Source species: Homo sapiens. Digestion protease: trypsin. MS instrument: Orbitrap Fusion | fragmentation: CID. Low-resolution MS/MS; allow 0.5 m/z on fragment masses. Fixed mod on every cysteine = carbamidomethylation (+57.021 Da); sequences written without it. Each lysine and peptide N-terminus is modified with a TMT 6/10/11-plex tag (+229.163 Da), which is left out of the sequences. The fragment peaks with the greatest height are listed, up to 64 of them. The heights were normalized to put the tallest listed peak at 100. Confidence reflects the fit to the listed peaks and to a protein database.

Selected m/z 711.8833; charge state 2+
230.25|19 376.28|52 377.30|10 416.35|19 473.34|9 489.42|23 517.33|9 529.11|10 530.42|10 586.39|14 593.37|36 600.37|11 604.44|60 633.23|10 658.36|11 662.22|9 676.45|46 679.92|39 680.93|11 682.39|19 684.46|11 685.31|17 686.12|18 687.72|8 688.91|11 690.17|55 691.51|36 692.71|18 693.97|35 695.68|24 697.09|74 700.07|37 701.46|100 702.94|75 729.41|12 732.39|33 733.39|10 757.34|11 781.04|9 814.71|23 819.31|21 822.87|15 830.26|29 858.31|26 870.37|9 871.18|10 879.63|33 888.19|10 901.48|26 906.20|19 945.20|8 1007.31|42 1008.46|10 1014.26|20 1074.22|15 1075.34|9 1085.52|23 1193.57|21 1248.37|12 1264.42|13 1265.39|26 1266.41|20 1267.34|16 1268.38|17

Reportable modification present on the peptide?
Nope.

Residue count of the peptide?
Number of residues: 10.

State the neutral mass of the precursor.
1421.752 Da [(m/z − 1.00728) × 2].

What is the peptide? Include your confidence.
  WTSPEAIAYR - 99%

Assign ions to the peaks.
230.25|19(?) 376.28|52(?) 377.30|10(?) 416.35|19(b(1)) 473.34|9(?) 489.42|23(a(2)) 517.33|9(b(2)) 529.11|10(?) 530.42|10(?) 586.39|14(b(3)-H2O) 593.37|36(y(5)) 600.37|11(?) 604.44|60(b(3)) 633.23|10(?) 658.36|11(?) 662.22|9(?) 676.45|46(?) 679.92|39(?) 680.93|11(?) 682.39|19(?) 684.46|11(?) 685.31|17(?) 686.12|18(?) 687.72|8(?) 688.91|11(?) 690.17|55(?) 691.51|36(?) 692.71|18(?) 693.97|35(?) 695.68|24(?) 697.09|74(?) 700.07|37(?) 701.46|100(b(4)) 702.94|75(prec-H2O^2) 729.41|12(?) 732.39|33(?) 733.39|10(?) 757.34|11(?) 781.04|9(?) 814.71|23(?) 819.31|21(y(7)) 822.87|15(?) 830.26|29(b(5)) 858.31|26(?) 870.37|9(?) 871.18|10(?) 879.63|33(?) 888.19|10(?) 901.48|26(b(6)) 906.20|19(y(8)) 945.20|8(?) 1007.31|42(y(9)) 1008.46|10(y(9) isotope) 1014.26|20(?) 1074.22|15(?) 1075.34|9(?) 1085.52|23(b(8)) 1193.57|21(?) 1248.37|12(?) 1264.42|13(?) 1265.39|26(?) 1266.41|20(?) 1267.34|16(?) 1268.38|17(?)